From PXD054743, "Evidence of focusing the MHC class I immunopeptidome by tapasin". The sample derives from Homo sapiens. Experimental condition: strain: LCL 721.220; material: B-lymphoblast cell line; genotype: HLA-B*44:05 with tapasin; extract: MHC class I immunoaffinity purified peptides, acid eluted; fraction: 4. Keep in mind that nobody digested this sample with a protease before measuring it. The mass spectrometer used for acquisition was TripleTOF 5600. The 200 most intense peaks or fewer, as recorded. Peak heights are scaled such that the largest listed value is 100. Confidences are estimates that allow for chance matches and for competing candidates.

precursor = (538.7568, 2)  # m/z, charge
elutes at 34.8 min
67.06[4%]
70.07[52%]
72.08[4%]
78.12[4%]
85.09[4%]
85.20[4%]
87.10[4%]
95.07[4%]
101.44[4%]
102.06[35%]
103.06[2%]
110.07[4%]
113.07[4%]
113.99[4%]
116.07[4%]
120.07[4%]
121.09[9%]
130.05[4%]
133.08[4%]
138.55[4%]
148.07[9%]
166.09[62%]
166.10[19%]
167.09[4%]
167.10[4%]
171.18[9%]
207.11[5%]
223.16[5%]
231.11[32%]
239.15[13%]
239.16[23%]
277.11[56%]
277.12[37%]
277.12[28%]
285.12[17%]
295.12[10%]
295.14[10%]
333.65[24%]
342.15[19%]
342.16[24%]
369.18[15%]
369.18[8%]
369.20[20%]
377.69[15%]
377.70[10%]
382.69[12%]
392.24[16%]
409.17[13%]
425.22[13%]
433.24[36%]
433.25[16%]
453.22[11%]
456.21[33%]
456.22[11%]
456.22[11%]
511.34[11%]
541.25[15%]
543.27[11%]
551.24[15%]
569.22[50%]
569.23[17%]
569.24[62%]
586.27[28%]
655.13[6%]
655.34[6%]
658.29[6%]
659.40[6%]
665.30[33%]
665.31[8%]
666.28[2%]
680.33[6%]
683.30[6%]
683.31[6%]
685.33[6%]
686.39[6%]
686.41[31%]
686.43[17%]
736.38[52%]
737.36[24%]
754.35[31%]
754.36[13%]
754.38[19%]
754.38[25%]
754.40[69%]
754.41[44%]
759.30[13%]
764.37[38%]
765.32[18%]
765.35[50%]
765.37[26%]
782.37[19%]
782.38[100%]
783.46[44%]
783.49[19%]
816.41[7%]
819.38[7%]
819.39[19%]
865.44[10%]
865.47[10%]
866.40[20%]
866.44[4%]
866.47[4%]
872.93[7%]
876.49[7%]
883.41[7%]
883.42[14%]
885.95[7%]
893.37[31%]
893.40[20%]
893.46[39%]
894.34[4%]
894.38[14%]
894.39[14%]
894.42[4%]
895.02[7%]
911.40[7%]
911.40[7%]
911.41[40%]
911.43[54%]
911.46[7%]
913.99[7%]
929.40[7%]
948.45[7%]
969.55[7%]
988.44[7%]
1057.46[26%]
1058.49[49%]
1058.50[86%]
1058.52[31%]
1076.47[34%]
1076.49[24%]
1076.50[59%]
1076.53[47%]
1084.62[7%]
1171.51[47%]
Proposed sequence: QERDGPVEF (prob. 99%)
Elemental formula: C46H69N13O17
Theoretical neutral mass: 1075.4934 Da
Bonds covered: 6 of 8
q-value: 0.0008
Source protein: Heat shock factor protein 2 (HSF2, Q03933)
Residues: 83-91
Species: Homo sapiens
Residues whose order the peaks leave open: R3-G5
Peak annotations:
imm P 70.07
imm E 102.06
y1-H2O 148.07
y1 166.09
y1 isotope 167.09
y2-H2O 277.12
b5-NH3^2+ 285.12
b6-NH3^2+ 333.65
b6^2+ 342.16
int. DGPV 369.18
b7-H2O^2+ 382.69
b8^2+ 456.21
b5-NH3 569.23
b5 586.27
b6-H2O 665.30
b6-NH3 666.28
b6 683.31
a7 754.38
b7-H2O 764.37
b7-NH3 765.35
b7-H2O isotope 765.37
b7 782.38
y7 819.39
b8-H2O 893.40
b8-NH3 894.39
b8 911.41
y8 948.45
precursor 1076.50